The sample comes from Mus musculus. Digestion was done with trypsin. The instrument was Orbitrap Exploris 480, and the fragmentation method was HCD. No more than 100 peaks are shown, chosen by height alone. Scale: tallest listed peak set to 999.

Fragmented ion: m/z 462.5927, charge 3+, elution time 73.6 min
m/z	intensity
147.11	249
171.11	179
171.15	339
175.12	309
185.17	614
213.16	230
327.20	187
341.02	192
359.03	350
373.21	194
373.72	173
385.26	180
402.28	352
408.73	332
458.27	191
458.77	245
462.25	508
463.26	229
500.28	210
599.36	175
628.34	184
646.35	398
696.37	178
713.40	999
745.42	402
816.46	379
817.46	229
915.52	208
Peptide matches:
  EELVVAVEDVRK (0.99)
Modifications: none
Monoisotopic mass: 1384.7562 Da
Error: +0.1 ppm
Share of listed intensity explained: 54%
Bonds covered: 6 of 11
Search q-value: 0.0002
From protein: Catenin alpha-1 (Ctnna1, P26231)
Location: 88-99
Precursor neutral mass: 1384.756 Da
Order not fixed by the main ion series: E1-V4, E8-D9, V10-R11
Annotated peaks:
y1 147.11
y3 402.28
y5 646.35
y6 745.42
y6 2+ 373.21
y7 816.46
y7 2+ 408.73
y8 915.52
y8 2+ 458.27
y3-NH3 385.26
y4-NH3 500.28
y5-H2O 628.34
internal VA 171.11
internal LV-CO 185.17
internal LV 213.16
y7 13C 817.46